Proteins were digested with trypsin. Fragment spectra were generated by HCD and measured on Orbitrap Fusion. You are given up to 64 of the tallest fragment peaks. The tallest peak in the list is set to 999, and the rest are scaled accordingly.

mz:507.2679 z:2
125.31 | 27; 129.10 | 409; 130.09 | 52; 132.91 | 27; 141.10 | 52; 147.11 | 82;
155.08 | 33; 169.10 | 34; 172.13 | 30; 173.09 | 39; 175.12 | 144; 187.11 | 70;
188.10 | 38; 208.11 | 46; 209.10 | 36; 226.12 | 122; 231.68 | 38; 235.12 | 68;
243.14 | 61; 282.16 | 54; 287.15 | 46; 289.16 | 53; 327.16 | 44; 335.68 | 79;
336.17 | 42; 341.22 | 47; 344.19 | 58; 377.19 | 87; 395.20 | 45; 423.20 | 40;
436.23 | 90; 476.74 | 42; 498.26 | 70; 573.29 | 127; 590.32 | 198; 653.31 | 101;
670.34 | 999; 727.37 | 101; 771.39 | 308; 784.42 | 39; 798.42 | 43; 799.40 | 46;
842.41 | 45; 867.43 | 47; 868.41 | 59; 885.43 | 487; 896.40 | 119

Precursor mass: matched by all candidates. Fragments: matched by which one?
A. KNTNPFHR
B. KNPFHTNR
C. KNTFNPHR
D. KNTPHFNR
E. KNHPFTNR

Answer: D (KNTPHFNR).

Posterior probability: 0.99
Fragment annotation: 175.12 (y1) | 226.12 (b2-NH3) | 235.12 (PH internal) | 243.14 (b2) | 287.15 (y4 2+) | 289.16 (y2) | 327.16 (b3-NH3) | 335.68 (y5 2+) | 344.19 (b3) | 377.19 (y6-H2O 2+) | 436.23 (y3) | 498.26 (p-H2O 2+) | 573.29 (y4) | 653.31 (y5-NH3) | 670.34 (y5) | 771.39 (y6) | 867.43 (y7-H2O) | 868.41 (y7-NH3) | 885.43 (y7)